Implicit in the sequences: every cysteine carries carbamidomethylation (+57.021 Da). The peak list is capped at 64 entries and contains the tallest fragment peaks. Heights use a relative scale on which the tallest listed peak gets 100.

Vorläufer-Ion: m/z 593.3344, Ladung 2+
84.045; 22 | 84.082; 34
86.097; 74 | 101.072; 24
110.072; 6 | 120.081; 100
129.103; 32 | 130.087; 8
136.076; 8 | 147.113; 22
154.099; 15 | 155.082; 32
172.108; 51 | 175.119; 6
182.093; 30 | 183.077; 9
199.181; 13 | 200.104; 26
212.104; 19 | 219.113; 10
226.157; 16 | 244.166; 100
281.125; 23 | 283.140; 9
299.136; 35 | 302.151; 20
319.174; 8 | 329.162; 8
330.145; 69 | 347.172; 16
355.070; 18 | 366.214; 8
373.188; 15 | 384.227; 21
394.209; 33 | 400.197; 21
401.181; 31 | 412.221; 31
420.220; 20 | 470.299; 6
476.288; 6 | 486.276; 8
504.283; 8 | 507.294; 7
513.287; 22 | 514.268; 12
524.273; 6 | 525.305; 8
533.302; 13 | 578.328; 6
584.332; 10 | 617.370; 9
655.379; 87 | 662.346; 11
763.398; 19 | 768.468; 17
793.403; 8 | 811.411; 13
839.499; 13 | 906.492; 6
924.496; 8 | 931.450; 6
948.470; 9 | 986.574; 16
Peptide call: QAFALPNSIPK, high, 99%
Modifications: none
Formula: C55H88N14O15
Error: -0.9 ppm
Cleavages seen: 6 of 10
Observed mass: 1184.654 Da
Residues whose order the peaks leave open: Q1-A2, P6-I9
Explained peaks: 147.11: y1; 244.17: y2; 655.38: y6; 768.47: y7; 839.50: y8; 986.57: y9; 200.10: b2; 347.17: b3; 129.10: y1-H2O; 130.09: y1-NH3; 226.16: y2-H2O; 182.09: b2-H2O; 183.08: b2-NH3; 329.16: b3-H2O; 330.15: b3-NH3; 400.20: b4-H2O; 401.18: b4-NH3; 513.29: b5-H2O; 514.27: b5-NH3; 811.41: b8-H2O; 924.50: b9-H2O; 101.07: a1; 172.11: a2; 319.17: a3; 584.33: p-H2O 2+; 212.10: internal PN; 219.11: internal AF; 281.13: internal PNS-H2O; 299.14: internal PNS; 412.22: internal LPNS; 84.05: imm Q-NH3; 84.08: imm K-NH3; 86.10: imm L/I; 120.08: imm F

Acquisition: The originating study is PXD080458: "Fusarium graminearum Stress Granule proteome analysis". The sample originates from Fusarium graminearum. The sample: extract: stress granule-enriched fraction. The proteins underwent trypsin digestion. Measurements were performed with Q Exactive as the instrument.